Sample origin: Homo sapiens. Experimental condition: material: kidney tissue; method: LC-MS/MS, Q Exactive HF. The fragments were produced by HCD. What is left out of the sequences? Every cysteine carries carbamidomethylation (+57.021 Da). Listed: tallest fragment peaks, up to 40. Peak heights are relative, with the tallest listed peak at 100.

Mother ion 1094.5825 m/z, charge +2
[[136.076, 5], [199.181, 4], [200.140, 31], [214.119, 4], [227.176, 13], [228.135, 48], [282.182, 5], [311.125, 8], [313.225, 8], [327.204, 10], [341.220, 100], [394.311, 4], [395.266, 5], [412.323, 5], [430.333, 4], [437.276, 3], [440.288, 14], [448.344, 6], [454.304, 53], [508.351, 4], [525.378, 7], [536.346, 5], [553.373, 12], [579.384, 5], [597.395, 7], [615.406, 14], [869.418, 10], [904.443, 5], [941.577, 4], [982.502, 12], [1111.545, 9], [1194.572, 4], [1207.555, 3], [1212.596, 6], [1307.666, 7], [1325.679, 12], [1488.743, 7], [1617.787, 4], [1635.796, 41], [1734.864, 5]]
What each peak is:
ion	m/z
y2 +YE	311.125
y7	904.443
y10 +TSD	1207.555
y14	1635.796
y15 +V	1734.864
b2 +NI	228.135
b3 +L	341.220
b4 +L	454.304
b5 +V	553.373
y14-H2O	1617.787
b4-NH3	437.276
b5-NH3	536.346
a2	200.140
a3	313.225
a5	525.378
IL-CO internal	199.181
IL internal	227.176
PIA internal	282.182
imm(Y)	136.076
Candidate: NILLVPIAFTSDHIETLYE
Posterior probability: 0.90
Not ruled out: none
Mods: none
Formula: C102H158N22O31
Error: +1.9 ppm
Share of listed intensity explained: 70%
Backbone bonds with an ion: 7 of 18
Source protein: Ferrochelatase, mitochondrial (FECH, P22830)
Organism: Homo sapiens
Neutral mass: 2187.150 Da
Stretches of unproven order: N1-I2, P6-F9, T10-D12, H13-L17, Y18-E19